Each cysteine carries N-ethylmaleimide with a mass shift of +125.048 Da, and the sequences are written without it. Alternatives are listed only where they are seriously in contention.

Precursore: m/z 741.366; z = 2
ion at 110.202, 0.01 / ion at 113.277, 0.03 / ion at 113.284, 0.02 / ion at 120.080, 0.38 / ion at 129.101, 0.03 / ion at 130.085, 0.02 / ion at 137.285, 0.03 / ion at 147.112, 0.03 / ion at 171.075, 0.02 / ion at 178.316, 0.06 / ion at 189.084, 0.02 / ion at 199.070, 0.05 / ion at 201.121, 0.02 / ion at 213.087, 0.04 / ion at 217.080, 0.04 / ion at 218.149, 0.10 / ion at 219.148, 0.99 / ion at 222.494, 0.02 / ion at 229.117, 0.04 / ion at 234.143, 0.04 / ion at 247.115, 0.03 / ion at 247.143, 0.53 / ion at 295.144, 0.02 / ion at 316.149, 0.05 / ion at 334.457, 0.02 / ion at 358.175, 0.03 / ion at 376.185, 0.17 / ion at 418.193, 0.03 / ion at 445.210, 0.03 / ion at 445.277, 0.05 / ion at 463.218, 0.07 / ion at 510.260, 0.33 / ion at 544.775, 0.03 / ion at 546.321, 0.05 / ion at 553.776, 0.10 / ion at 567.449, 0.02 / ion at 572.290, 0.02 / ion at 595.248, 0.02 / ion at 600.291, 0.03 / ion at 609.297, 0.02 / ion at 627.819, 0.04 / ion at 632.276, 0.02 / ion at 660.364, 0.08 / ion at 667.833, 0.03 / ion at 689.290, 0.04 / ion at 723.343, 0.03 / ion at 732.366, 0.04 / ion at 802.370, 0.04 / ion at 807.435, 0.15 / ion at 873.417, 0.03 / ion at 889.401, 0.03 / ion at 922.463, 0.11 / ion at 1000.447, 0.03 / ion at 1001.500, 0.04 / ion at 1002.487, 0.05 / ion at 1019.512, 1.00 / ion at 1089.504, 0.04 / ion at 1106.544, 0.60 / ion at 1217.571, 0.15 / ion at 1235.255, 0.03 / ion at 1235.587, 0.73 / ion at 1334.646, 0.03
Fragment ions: 147.11 (y1), 218.15 (y2), 445.28 (y4), 546.32 (y5), 660.36 (y6), 807.44 (y7), 922.46 (y8), 1019.51 (y9), 510.26 (y9++), 1106.54 (y10), 553.78 (y10++), 1235.59 (y11), 1334.65 (y12), 667.83 (y12++), 247.14 (b2), 376.19 (b3), 463.22 (b4), 129.10 (y1-H2O), 130.09 (y1-NH3), 201.12 (y2-NH3), 1001.50 (y9-H2O), 1002.49 (y9-NH3), 544.78 (y10-H2O++), 1217.57 (y11-H2O), 609.30 (y11-H2O++), 358.18 (b3-H2O), 445.21 (b4-H2O), 219.15 (a2), 732.37 (precursor-H2O++), 199.07 (internal-ES-H2O), 213.09 (internal-PD), 217.08 (internal-ES), 229.12 (internal-VE), 316.15 (internal-VES), 689.29 (internal-PDFNTN), 120.08 (imm(F))
Potential peptides:
1. FVESPDFNTNIAK, near certain
Modified residues: none
Share of listed intensity explained: 89%
Residues the ladder does not order: N10-I11

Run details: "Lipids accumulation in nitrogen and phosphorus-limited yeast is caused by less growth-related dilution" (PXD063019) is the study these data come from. Species in the dataset: Yarrowia lipolytica and Rhodotorula toruloides. Recorded for this sample: strain: IFO0880; material: cells; method: label-free data-dependent acquisition, Orbitrap Fusion Lumos. The enzyme used for digestion was trypsin. The data were collected using HCD fragmentation.